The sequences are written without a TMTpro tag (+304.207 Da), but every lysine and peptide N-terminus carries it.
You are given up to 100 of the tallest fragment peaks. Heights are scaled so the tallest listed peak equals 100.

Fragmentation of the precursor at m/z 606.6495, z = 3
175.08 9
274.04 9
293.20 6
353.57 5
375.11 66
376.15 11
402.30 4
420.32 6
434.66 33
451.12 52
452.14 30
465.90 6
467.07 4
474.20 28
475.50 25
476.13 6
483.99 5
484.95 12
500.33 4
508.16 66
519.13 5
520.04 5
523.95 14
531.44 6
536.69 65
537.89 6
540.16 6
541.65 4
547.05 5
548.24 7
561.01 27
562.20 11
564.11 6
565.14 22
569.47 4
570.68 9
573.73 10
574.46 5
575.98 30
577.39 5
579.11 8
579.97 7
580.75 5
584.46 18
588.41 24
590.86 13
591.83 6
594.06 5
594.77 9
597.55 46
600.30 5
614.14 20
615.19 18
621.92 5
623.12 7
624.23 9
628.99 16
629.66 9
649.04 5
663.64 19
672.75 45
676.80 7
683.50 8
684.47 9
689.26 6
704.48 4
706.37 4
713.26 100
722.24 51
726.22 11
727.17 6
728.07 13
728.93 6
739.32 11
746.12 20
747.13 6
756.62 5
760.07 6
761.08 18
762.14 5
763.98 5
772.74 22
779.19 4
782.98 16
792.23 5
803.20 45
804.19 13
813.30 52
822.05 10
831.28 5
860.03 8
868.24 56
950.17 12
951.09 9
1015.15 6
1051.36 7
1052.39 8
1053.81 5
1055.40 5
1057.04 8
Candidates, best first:
1. DGVYEFGGQSVTVR (confident, 99%)
Theoretical neutral mass: 1816.9280 Da
Mass error: -0.7 ppm
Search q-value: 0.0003
Measured neutral mass: 1816.927 Da
Order taken from the database: D1-V3
Fragment ions: y1 (175.08); y2 (274.04); y3 (375.11); y3 iso1 (376.15); b5^2+ (434.66); y4 (474.20); y9^2+ (475.50); b6^2+ (508.16); b7^2+ (536.69); y10^2+ (540.16); y5 (561.01); y5 iso1 (562.20); b8^2+ (565.14); b3 (575.98); b9^2+ (628.99); b10-18^2+ (663.64); b10^2+ (672.75); y6 (689.26); b11-18^2+ (713.26); b11^2+ (722.24); b4 (739.32); y7 (746.12); y7 iso1 (747.13); b12^2+ (772.74); y8 (803.20); y8 iso1 (804.19); b13-18^2+ (813.30); b5 (868.24); y9 (950.17); y9 iso1 (951.09); b6 (1015.15)

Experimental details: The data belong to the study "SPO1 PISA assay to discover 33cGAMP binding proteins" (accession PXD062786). Sample: Bacillus phage SPO1. Conditions of this sample: material: phage-infected cell lysate; extract: soluble protein after heat treatment (PISA); multiplexed conditions: buffer control, 3′3′-cGAMP 200 µM, 3′3′-cGG 200 µM; heat gradient 48–58 °C. The peptides come from proteins digested with trypsin. The measurements used Orbitrap Eclipse as the mass spectrometer and CID for fragmentation. Fragments were measured at unit resolution, so match them within 0.5 m/z.